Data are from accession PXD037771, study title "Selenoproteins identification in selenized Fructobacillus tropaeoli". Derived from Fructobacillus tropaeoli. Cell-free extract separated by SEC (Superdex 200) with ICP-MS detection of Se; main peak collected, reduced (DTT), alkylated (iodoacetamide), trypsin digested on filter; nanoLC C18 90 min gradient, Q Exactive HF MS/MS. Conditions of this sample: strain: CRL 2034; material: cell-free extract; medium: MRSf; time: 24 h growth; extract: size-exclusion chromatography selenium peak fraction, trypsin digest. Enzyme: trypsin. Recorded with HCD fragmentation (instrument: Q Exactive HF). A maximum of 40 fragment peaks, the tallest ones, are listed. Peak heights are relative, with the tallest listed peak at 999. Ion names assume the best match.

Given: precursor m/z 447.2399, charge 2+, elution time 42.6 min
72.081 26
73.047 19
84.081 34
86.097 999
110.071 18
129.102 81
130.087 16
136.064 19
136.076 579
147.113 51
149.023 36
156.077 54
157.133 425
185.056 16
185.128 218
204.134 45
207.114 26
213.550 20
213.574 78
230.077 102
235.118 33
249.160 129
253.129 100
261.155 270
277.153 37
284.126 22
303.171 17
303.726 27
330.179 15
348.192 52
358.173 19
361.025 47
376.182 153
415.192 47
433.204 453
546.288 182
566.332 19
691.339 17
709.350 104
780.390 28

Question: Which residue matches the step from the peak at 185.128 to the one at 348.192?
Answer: A residue mass of 163.063, that of tyrosine (Y), matches the observed gap of 163.064.

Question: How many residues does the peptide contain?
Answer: Residues: 9.

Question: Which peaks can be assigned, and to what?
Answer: 84.081 imm K-NH3; 86.097 imm L/I; 129.102 y1-H2O; 130.087 y1-NH3; 136.076 imm Y; 147.113 y1; 157.133 a2; 185.128 b2; 204.134 y2; 230.077 internal GN[Deamidated]G; 249.160 internal YL-CO; 261.155 y3; 277.153 internal YL; 330.179 b3-H2O; 348.192 b3; 358.173 y4-H2O; 376.182 y4; 433.204 y5; 546.288 y6; 709.350 y7; 780.390 y8

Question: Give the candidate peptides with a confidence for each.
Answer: {"LAYLGN[Deamidated]GGK": "secure"}